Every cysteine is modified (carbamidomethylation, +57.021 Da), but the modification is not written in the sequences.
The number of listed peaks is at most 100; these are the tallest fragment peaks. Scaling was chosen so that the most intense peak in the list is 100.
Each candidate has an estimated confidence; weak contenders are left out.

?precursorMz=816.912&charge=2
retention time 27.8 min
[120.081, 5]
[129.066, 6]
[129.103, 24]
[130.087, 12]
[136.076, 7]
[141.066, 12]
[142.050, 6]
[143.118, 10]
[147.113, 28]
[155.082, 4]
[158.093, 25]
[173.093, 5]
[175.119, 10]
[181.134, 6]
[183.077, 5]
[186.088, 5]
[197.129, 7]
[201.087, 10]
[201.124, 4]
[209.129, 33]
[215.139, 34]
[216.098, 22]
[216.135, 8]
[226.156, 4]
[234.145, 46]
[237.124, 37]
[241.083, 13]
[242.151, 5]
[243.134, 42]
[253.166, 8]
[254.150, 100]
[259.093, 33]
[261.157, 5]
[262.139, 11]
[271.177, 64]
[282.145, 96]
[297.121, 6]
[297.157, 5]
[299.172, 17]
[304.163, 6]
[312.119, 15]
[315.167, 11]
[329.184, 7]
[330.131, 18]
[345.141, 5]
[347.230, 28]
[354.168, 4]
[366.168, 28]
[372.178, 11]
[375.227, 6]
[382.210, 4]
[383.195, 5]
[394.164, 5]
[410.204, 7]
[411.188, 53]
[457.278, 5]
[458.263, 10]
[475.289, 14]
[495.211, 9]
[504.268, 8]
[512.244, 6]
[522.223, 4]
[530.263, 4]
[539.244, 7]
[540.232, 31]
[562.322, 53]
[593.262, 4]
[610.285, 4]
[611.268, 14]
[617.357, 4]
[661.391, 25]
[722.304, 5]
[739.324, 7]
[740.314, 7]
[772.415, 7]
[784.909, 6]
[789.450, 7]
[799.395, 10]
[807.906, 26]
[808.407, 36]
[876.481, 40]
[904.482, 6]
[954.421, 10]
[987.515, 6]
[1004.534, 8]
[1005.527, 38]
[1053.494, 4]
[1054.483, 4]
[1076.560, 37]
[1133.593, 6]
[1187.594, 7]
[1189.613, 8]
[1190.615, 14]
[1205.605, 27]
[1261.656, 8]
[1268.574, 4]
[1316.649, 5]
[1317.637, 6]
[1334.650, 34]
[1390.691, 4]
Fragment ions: -
Putative IDs: not identified
Measured neutral mass: 1631.809 Da

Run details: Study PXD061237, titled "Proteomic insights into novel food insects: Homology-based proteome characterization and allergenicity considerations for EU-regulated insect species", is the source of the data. Recorded for this sample: material: dried whole insect powder. Digestion of the proteins employed trypsin. Tandem mass spectra were obtained on Q Exactive HF.